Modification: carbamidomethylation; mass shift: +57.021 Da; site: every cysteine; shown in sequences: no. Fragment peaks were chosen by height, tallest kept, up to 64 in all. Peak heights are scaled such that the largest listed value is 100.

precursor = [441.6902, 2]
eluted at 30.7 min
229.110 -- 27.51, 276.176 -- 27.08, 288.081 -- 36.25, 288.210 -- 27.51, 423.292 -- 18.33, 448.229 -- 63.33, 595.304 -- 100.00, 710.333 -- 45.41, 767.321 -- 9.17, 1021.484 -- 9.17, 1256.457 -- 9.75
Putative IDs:
#1 DGDFCIR, probability 75%
#2 DGDFCLR, probability 20%
These differ only by I and L, which have the same mass.
Precursor neutral mass: 881.366 Da
Fragment matches, assuming the first: 288.210 [y2], 448.229 [y3], 595.304 [y4], 710.333 [y5], 767.321 [y6], 288.081 [b3]

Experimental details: Proteolytic enzyme: trypsin.